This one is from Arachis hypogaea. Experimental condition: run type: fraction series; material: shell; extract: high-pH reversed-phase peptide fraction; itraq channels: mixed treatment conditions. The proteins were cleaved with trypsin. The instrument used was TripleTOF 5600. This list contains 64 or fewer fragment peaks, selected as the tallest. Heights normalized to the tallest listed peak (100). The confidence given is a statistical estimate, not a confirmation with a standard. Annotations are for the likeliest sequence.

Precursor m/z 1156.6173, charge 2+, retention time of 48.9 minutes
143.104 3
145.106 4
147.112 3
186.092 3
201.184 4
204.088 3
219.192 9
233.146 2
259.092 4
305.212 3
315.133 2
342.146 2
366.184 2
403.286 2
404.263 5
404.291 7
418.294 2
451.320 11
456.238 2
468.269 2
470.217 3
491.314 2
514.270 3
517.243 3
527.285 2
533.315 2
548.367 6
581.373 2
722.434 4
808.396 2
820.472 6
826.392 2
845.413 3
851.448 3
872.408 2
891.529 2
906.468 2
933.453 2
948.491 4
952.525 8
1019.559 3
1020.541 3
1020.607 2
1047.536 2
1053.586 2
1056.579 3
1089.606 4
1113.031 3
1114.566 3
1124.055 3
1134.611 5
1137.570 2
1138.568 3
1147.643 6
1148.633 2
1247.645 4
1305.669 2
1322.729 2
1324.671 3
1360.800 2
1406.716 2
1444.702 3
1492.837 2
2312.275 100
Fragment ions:
451.320 → y1
722.434 → y4
851.448 → y5
952.525 → y6
1492.837 → y11
404.291 → b1
491.314 → b2
820.472 → b5
891.529 → b6
1020.541 → b7
1134.611 → b8
1247.645 → b9
1360.800 → b10
1147.643 → parent-H2O²⁺
2312.275 → parent
315.133 → int AEN
305.212 → whole tag
Best candidate: (+304.21)-VSLSEAENLITEAAEK(+304.21) (prob. 0.99)
Chemical formula: C86[13C]14H170N24[15N]2O35
Calculated monoisotopic mass: 2311.2732 Da
Matched intensity: 56%
Bond coverage: 11 of 15
Precursor neutral mass: 2311.220 Da
Residues the ladder does not order: L3-E5, A13-E15